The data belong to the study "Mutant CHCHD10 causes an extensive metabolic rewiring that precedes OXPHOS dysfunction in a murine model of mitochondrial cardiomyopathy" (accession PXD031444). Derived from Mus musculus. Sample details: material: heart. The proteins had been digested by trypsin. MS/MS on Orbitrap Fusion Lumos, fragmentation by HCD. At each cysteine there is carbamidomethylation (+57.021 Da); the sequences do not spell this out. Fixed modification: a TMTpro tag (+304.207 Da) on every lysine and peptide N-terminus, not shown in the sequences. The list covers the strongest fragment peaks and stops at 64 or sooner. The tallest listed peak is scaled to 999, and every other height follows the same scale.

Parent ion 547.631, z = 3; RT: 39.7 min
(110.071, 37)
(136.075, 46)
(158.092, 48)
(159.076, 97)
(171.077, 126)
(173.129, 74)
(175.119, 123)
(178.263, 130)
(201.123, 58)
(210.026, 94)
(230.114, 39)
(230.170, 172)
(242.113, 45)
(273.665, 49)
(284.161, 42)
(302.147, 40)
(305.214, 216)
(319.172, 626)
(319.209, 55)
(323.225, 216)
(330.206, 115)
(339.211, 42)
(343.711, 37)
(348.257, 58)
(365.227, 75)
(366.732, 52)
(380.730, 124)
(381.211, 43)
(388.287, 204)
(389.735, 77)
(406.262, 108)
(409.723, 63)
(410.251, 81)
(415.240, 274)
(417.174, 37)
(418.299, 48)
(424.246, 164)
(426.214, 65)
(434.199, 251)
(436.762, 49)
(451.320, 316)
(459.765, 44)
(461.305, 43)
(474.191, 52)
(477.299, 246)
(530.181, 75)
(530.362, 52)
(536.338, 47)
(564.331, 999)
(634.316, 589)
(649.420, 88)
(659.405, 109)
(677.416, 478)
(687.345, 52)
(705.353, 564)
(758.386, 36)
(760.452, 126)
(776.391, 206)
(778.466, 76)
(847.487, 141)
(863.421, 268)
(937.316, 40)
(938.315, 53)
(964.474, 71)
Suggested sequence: TASLTSAASIDGSR, probability 99%
Modifications: only the fixed ones; Intensity explained: 64%; Bond coverage: 11 of 13; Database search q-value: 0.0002; Organism: Mus musculus
Annotation:
175.119	y1
319.172	y3
434.199	y4
634.316	y6
705.353	y7
776.391	y8
863.421	y9
964.474	y10
406.262	b1
477.299	b2
564.331	b3
677.416	b4
778.466	b5
158.092	y1-NH3
302.147	y3-NH3
417.174	y4-NH3
687.345	y7-H2O
758.386	y8-H2O
659.405	b4-H2O
760.452	b5-H2O
847.487	b6-H2O
536.338	a3
649.420	a4
159.076	int AS
173.129	int SL-CO
201.123	int SL
230.114	int SAA
305.214	cleaved tag